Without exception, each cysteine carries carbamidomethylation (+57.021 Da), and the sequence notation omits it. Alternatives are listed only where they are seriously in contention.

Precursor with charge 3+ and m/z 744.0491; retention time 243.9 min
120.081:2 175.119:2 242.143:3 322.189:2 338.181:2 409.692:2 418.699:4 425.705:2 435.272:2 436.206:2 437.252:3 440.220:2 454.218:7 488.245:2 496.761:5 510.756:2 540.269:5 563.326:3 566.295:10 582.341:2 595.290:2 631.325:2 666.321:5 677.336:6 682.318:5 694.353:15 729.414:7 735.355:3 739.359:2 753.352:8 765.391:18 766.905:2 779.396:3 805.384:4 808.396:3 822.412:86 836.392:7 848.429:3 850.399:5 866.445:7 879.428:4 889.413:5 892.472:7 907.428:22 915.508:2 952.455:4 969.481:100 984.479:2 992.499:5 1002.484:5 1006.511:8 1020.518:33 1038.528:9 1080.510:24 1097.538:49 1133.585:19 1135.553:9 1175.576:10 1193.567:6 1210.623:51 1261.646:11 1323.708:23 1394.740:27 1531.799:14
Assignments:
175.119 → y1 +R
338.181 → y2 +Y
437.252 → y3 +V
566.295 → y4 +E
694.353 → y5 +Q
765.391 → y6 +A
822.412 → y7 +G
969.481 → y8 +F
1097.538 → y9 +Q
1210.623 → y10 +L
1323.708 → y11 +I
1394.740 → y12 +A
1531.799 → y13 +H
1038.528 → y18^2
836.392 → b8
418.699 → b8^2
907.428 → b9 +A
454.218 → b9^2
1020.518 → b10 +I
510.756 → b10^2
1133.585 → b11 +L
1261.646 → b12 +Q
631.325 → b12^2
805.384 → y7-17
952.455 → y8-17
1080.510 → y9-17
540.269 → y9-18^2
409.692 → b8-18^2
889.413 → b9-18
808.396 → a8
879.428 → a9
322.189 → internal LHA
435.272 → internal LHAI
120.081 → imm(F)
Candidates, best first:
  GPSTNELHAILQFGAQEVYR 99%
Mods: none | Monoisotopic mass: 2229.1178 Da | Precursor error: +3.4 ppm | Cleavages seen: 14 of 19 | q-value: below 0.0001 | Species: Toxoplasma gondii | Measured neutral mass: 2229.125 Da | Order not fixed by the main ion series: G1-P2, S3-L7

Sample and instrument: The study covers Homo sapiens and Toxoplasma gondii RH. Sample conditions: strain: RH AP2XII-1 mAID / AP2XI-2 mAID; material: infected human foreskin fibroblast cells; genotype: AP2XII-1 and AP2XI-2 conditional double knockdown (auxin-inducible degron); treatment: indole-3-acetic acid (AP2 depletion); time: 48 h; medium: DMEM with 10% fetal bovine serum. Digestion was done with trypsin. MS/MS acquired on Q Exactive HF.